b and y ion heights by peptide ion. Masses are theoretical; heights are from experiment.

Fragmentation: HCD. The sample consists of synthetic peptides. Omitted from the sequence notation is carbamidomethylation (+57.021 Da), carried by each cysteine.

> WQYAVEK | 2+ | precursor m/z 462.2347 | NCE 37
mz 147.113 abund 864 "y1"
mz 276.155 abund 1000 "y2"
mz 315.145 abund 255 "b2"
mz 375.224 abund 647 "y3"
mz 446.261 abund 553 "y4"
mz 478.208 abund 58 "b3"
mz 549.246 abund 23 "b4"
mz 609.324 abund 546 "y5"
mz 648.314 abund 7 "b5"
mz 737.383 abund 148 "y6"

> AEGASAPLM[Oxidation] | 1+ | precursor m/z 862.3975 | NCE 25
mz 166.053 abund 46 "y1"
mz 201.087 abund 2 "b2"
mz 258.108 abund 9 "b3"
mz 279.137 abund 21 "y2"
mz 329.146 abund 9 "b4"
mz 376.190 abund 1000 "y3"
mz 416.178 abund 11 "b5"
mz 447.227 abund 106 "y4"
mz 487.215 abund 49 "b6"
mz 534.259 abund 25 "y5"
mz 584.267 abund 10 "b7"
mz 605.296 abund 6 "y6"
mz 662.318 abund 24 "y7"
mz 697.352 abund 24 "b8"
mz 791.360 abund 2 "y8"

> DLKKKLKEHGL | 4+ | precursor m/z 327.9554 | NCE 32
mz 132.102 abund 1000 "y1"
mz 189.123 abund 655 "y2"
mz 326.182 abund 801 "y3"
mz 328.546 abund 167 "b8+++"
mz 360.901 abund 726 "y9+++"
mz 374.233 abund 354 "b9+++"
mz 393.240 abund 278 "b10+++"
mz 398.596 abund 252 "y10+++"
mz 455.225 abund 229 "y4"
mz 476.801 abund 738 "y8++"
mz 540.848 abund 481 "y9++"
mz 583.320 abund 946 "y5"
mz 696.404 abund 642 "y6"
mz 824.499 abund 347 "y7"

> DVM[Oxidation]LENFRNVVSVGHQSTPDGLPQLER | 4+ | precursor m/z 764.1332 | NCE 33
mz 175.119 abund 146 "y1"
mz 215.103 abund 173 "b2"
mz 304.162 abund 33 "y2"
mz 321.682 abund 557 "y5++"
mz 362.138 abund 230 "b3"
mz 417.246 abund 141 "y3"
mz 511.242 abund 35 "b8++"
mz 512.775 abund 49 "y9++"
mz 545.304 abund 143 "y4"
mz 568.264 abund 39 "b9++"
mz 574.292 abund 13 "y16+++"
mz 617.798 abund 22 "b10++"
mz 642.357 abund 1000 "y5"
mz 670.844 abund 18 "y12++"
mz 739.373 abund 51 "y13++"
mz 760.382 abund 36 "b13++"
mz 767.884 abund 33 "y14++"
mz 779.408 abund 20 "y21+++"
mz 812.462 abund 184 "y7"
mz 817.418 abund 71 "y15++"
mz 817.423 abund 71 "y22+++"
mz 860.437 abund 72 "y23+++"
mz 860.934 abund 55 "y16++"
mz 898.132 abund 69 "y24+++"
mz 910.469 abund 59 "y17++"
mz 921.452 abund 59 "b16++"
mz 927.489 abund 61 "y8"
mz 947.143 abund 76 "y25+++"
mz 964.968 abund 23 "b17++"
mz 1015.492 abund 53 "b18++"
mz 1024.542 abund 298 "y9"
mz 1125.590 abund 53 "y10"
mz 1135.520 abund 27 "b9"
mz 1150.042 abund 93 "b21++"
mz 1206.584 abund 25 "b22++"
mz 1212.622 abund 106 "y11"
mz 1234.589 abund 31 "b10"
mz 1340.680 abund 48 "y12"
mz 1519.757 abund 30 "b13"

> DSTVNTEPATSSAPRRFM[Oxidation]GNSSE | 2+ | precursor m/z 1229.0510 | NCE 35
mz 203.066 abund 40 "b2"
mz 304.114 abund 196 "b3"
mz 403.182 abund 189 "b4"
mz 517.225 abund 66 "b5"
mz 618.273 abund 104 "b6"
mz 721.328 abund 61 "y13++"
mz 747.316 abund 113 "b7"
mz 835.908 abund 163 "b16++"
mz 855.897 abund 1000 "y16++"
mz 909.442 abund 68 "b17++"
mz 920.418 abund 62 "y17++"
mz 970.942 abund 95 "y18++"
mz 1171.537 abund 853 "y22++"

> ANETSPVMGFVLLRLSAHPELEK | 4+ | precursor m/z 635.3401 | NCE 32
mz 147.113 abund 102 "y1"
mz 186.087 abund 355 "b2"
mz 308.171 abund 61 "y5++"
mz 315.130 abund 146 "b3"
mz 389.239 abund 62 "y3"
mz 412.219 abund 24 "y7++"
mz 416.178 abund 28 "b4"
mz 503.210 abund 31 "b5"
mz 551.323 abund 28 "y14+++"
mz 570.330 abund 49 "y15+++"
mz 614.010 abund 47 "y16+++"
mz 615.335 abund 272 "y5"
mz 646.870 abund 68 "y11++"
mz 647.033 abund 35 "y17+++"
mz 679.384 abund 583 "y18+++"
mz 703.412 abund 160 "y12++"
mz 708.394 abund 137 "y19+++"
mz 752.394 abund 49 "y6"
mz 752.946 abund 165 "y13++"
mz 823.431 abund 25 "y7"
mz 826.480 abund 119 "y14++"
mz 854.991 abund 643 "y15++"
mz 920.511 abund 1000 "y16++"
mz 970.045 abund 281 "y17++"
mz 1018.572 abund 210 "y18++"
mz 1062.088 abund 55 "y19++"